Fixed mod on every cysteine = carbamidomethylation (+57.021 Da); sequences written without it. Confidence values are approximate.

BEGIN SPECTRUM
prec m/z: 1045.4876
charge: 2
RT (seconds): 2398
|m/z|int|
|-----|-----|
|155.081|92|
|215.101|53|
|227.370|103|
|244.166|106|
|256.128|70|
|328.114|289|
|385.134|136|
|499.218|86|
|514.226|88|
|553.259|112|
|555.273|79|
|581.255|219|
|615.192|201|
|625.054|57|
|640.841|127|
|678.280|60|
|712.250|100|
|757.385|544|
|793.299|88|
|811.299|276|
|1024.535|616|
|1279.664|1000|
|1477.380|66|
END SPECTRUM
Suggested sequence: DDPDDGPVPGTPGLPGSTGNPK - 0.90
PTMs: none | Molecular formula: C88H136N24O35 | Calculated monoisotopic mass: 2088.9600 Da | Precursor error: +0.3 ppm | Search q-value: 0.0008 | From protein: Protein spinster homolog 1 (SPNS1, Q9H2V7) | Protein positions: 14-35 | Order taken from the database: D1-P3, D4-G6, P9-T11, P12-L14, P15-N20, P21-K22
Peak identities: 155.081 (int(GP)), 244.166 (y2), 256.128 (int(PGT)), 328.114 (b3), 385.134 (int(PDDG)), 514.226 (int(PGSTGN)), 581.255 (int(PDDGPV)), 615.192 (b6), 712.250 (b7), 757.385 (y8), 793.299 (b8-H2O), 1024.535 (y11), 1279.664 (y14)

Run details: Sample from Homo sapiens. Sample details: strain: ARPE-19; material: late endosomes; genotype: wild type. Cleavage enzyme: trypsin. Instrument | Q Exactive HF.